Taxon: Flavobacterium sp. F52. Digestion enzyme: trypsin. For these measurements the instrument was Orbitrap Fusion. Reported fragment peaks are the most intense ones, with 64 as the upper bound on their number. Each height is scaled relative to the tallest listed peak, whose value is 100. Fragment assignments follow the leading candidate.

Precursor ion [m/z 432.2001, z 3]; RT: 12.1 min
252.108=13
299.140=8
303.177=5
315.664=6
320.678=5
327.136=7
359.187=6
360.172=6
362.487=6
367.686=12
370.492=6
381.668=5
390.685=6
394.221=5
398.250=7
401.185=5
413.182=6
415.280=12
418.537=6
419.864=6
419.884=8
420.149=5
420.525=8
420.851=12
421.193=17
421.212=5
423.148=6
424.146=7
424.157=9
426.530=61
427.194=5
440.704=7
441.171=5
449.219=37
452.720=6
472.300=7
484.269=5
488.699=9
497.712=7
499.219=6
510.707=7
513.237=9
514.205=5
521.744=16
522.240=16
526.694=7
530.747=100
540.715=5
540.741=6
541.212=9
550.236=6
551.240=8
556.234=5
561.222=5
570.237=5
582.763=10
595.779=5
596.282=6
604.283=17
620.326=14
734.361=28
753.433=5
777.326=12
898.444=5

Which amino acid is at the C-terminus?
Lysine, K.

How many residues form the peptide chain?
Residues: 10.

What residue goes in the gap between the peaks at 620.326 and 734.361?
Peak-to-peak difference 114.035; matches asparagine (N), residue mass 114.043.

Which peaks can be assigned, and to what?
{"620.33": "y5", "734.36": "y6", "367.69": "y6 2+", "449.22": "y7 2+", "530.75": "y8 2+", "604.28": "y9 2+", "561.22": "b4", "440.70": "y7-NH3 2+", "522.24": "y8-NH3 2+", "595.78": "y9-NH3 2+", "497.71": "b8-NH3 2+", "426.53": "p-NH3 3+", "252.11": "int(NH)", "441.17": "int(YYN)", "596.28": "y9-NH3 2+ iso1"}

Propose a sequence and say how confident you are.
* SFYYNHAQHK (strong, 90%)